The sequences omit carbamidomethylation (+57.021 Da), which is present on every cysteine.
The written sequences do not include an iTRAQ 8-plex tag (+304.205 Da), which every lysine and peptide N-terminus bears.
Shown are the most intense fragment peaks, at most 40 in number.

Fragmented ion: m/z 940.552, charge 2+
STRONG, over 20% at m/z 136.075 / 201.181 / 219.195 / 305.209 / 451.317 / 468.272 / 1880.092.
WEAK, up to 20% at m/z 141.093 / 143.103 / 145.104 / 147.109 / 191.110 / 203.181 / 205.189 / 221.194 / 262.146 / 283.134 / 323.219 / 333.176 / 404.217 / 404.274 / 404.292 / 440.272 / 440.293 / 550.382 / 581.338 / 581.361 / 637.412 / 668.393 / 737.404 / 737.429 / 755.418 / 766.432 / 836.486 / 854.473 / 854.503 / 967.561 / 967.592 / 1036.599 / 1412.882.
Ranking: {"YLSSVLFESVK": 0.99}
Modifications: only the fixed ones
Calculated monoisotopic mass: 1879.0916 Da
Explained intensity: 57%
Measured neutral mass: 1879.089 Da
Order not fixed by the main ion series: F7-E8
Peaks accounted for: 451.317 y1, 550.382 y2, 637.412 y3, 468.272 b1, 581.361 b2, 668.393 b3, 755.418 b4, 854.503 b5, 967.561 b6, 737.404 b4-H2O, 836.486 b5-H2O, 440.272 a1, 1880.092 precursor, 136.075 imm. Y, 305.209 tag ion

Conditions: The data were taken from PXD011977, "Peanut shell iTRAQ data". The analysed material came from Arachis hypogaea. Sample conditions: run type: fraction series; material: shell; extract: high-pH reversed-phase peptide fraction; itraq channels: mixed treatment conditions. Protease for the digest: trypsin. Acquisition was done on TripleTOF 5600.